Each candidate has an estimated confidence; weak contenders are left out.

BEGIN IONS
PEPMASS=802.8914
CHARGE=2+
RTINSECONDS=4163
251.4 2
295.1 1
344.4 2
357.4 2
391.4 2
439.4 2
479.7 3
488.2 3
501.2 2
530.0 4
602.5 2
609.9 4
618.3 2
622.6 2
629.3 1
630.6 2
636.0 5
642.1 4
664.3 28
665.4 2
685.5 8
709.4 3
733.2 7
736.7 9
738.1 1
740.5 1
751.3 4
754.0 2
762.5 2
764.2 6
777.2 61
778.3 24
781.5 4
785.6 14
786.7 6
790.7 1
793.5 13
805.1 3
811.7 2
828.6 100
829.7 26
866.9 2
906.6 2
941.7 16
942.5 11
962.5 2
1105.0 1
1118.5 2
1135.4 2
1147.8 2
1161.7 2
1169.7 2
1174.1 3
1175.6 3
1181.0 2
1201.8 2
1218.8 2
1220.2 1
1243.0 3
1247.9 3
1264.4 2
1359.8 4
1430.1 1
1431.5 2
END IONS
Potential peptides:
#1 (-17.03)-QQFGGYLPENELAR: 99%
Intensity explained: 47%
Backbone bonds with an ion: 5 of 13
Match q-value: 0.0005
Source protein: Glycosyl hydrolase family 67 N-terminus (SAMN02745229_03857, A0A1M6F6W8)
Position in protein: 482-495
Marked peaks: 828.6: y7 | 941.7: y8 | 609.9: y11(2+) | 501.2: b5 | 664.3: b6 | 1359.8: b12 | 793.5: precursor-H2O(2+) | 665.4: b6 13C | 829.7: y7 13C | 942.5: y8 13C

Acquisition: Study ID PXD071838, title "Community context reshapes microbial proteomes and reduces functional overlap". The proteins underwent trypsin digestion. The fragmentation method was CID. MS2 resolution: low (0.5 m/z tolerance).